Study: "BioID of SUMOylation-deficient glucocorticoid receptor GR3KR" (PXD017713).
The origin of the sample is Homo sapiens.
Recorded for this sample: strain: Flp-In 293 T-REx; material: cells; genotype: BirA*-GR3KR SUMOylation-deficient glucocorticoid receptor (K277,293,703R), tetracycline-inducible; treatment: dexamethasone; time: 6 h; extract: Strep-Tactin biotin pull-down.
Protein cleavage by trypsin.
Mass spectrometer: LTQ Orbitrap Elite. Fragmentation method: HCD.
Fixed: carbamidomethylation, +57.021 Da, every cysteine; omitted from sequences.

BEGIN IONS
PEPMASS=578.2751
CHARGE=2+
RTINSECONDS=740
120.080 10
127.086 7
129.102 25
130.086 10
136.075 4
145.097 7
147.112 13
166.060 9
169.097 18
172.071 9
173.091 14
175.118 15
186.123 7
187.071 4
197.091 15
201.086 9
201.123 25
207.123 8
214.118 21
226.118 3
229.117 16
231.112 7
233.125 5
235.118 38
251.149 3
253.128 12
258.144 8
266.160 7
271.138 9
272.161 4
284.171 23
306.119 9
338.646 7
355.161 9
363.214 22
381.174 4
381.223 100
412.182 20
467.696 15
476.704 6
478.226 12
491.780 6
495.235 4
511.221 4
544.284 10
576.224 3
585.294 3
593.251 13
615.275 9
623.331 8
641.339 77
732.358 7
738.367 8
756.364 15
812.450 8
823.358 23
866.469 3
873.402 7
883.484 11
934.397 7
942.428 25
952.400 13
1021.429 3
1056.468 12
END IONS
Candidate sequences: {"VNGEDPYPHK": 0.99}
Calculated mass: 1154.5356 Da
Mass error: +0.0 ppm
Share of listed intensity explained: 55%
Bonds covered: 9 of 9
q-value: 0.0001
What each peak is:
| m/z | ion |
|---|---|
| 381.223 | y_3 |
| 641.339 | y_5 |
| 235.118 | internal PH |
| 942.428 | y_8 |
| 129.102 | y_1-H2O |
| 284.171 | y_2 |
| 363.214 | y_3-H2O |
| 214.118 | b_2 |
| 197.091 | b_2-NH3 |
| 756.364 | y_6 |
| 147.112 | y_1 |
| 253.128 | b_3-H2O |
| 1056.468 | y_9 |
| 130.086 | y_1-NH3 |
| 544.284 | y_4 |
| 271.138 | b_3 |
| 172.071 | internal NG |
| 207.123 | internal PH-CO |
| 266.160 | y_2-H2O |
| 186.123 | a_2 |
| 136.075 | imm Y |
| 187.071 | internal GE |
| 495.235 | internal PYPH |